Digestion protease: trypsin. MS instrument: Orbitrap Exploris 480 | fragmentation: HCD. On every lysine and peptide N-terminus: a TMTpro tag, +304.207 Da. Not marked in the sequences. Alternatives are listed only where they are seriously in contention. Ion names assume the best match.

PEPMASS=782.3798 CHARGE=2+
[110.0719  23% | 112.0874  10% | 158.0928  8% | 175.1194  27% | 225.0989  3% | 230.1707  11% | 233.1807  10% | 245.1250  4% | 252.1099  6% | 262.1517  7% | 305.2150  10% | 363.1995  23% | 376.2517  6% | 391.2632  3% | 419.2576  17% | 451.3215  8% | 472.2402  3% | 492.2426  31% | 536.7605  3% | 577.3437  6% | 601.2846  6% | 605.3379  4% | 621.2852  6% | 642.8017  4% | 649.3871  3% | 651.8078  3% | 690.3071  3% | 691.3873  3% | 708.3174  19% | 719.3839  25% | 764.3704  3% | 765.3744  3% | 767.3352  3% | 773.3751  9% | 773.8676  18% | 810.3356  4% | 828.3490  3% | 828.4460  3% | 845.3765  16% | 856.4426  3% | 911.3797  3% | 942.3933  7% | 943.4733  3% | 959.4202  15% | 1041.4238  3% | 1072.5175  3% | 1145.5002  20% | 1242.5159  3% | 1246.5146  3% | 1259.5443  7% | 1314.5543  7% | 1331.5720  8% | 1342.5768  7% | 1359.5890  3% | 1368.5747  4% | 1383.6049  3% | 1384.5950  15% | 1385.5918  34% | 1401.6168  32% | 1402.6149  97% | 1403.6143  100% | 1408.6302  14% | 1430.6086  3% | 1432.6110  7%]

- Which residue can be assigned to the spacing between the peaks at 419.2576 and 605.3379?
  For a gap of 186.0803, the match is tryptophan (W), with residue mass 186.0793.

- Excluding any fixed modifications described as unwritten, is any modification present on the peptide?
  No, nothing to report.

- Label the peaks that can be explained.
  y1+: 175.1194
y2+: 262.1517
y3+: 363.1995
y4+: 492.2426
y5+: 621.2852
y6+: 708.3174
y7+: 845.3765
y8+: 959.4202
y9+: 1145.5002
b1+: 419.2576
b2+: 605.3379
b3+: 719.3839
b4+: 856.4426
b5+: 943.4733
b5++: 472.2402
b6+: 1072.5175
b6++: 536.7605
b7++: 601.2846
b8++: 651.8078
y1-NH3+: 158.0928
y2-NH3+: 245.1250
y6-H2O+: 690.3071
y7-NH3+: 828.3490
y8-NH3+: 942.3933
b8-H2O++: 642.8017
a1+: 391.2632
a2+: 577.3437
a3+: 691.3873
a4+: 828.4460
p-H2O++: 773.3751
p-NH3++: 773.8676
internal HS: 225.0989
internal NH: 252.1099
immonium H: 110.0719
immonium R-NH3: 112.0874
cleaved tag: 305.2150

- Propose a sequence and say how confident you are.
  NWNHSEETSR
P(correct): 99%
Competing matches: none in contention

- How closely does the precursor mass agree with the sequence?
  Since the calculated m/z is 782.3772, the error works out to +3.3 ppm.

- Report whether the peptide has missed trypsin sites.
  No missed cleavages.

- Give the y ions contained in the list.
  y1, y2, y3, y4, y5, y6, y7, y8 and y9.

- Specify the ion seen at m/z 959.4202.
  The ion at m/z 959.4202 is y8+, corresponding to the last 8 residues (NHSEETSR), charge 1+.